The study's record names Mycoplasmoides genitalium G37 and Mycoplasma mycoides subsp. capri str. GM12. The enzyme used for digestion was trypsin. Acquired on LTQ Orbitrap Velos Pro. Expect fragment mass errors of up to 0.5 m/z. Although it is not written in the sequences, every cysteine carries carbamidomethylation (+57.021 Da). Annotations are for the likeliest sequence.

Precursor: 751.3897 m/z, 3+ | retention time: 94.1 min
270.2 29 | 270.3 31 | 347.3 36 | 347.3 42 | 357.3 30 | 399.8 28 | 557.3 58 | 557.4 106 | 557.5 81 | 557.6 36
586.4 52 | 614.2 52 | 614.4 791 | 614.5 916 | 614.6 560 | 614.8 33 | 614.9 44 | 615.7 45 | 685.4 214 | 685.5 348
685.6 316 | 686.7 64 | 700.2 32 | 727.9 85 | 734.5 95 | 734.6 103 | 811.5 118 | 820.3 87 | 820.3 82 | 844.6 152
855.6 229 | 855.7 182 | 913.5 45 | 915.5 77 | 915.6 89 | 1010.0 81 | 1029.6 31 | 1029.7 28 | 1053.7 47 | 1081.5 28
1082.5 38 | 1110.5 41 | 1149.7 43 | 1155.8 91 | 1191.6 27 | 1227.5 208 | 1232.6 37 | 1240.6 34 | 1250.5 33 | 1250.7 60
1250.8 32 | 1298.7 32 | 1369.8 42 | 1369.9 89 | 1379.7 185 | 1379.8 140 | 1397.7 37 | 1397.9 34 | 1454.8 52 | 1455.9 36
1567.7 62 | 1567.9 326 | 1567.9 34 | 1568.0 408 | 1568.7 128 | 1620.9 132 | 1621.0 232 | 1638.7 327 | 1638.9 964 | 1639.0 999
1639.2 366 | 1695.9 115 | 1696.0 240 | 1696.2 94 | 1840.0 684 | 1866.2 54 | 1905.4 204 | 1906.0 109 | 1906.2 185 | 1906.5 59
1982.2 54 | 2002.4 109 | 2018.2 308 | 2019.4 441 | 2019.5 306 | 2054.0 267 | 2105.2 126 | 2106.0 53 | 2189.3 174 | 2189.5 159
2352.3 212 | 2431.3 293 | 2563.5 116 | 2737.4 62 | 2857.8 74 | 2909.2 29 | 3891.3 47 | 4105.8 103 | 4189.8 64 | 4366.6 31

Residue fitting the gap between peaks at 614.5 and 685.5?
It works out to 71.0, which fits alanine (A) (residue mass 71.0).

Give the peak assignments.
270.3,b3
347.3,y3
357.3,b4
399.8,y8++
557.4,y5
614.5,y6
685.5,y7
727.9,b15++
820.3,b17++
855.6,y9
1010.0,b21++
1053.7,b22++
1149.7,b12
1232.6,b13-H2O
1250.7,b13
1369.9,a14
1379.7,b14-H2O
1397.7,b14
1454.8,b15
1455.9,b15 isotope
1568.0,b16
1620.9,b17-H2O or y16-NH3
1639.0,b17
1696.0,b18
1906.0,b20
2019.4,b21

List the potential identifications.
GVISSGNTNFGDTFGIAGPIISK
How sure: 0.99

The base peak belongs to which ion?
The m/z 1639.0 peak is b17, meaning the first 17 residues (GVISSGNTNFGDTFGIA), charge 1+.

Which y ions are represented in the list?
y3, y5, y6, y7, y8 and y9.

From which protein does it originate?
Protein NrdI (nrdI, Q6MSC4, Mycoplasma mycoides), residues 97 to 119.

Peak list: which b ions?
b3, b4, b12, b13, b14, b15, b16, b17, b18, b20, b21 and b22.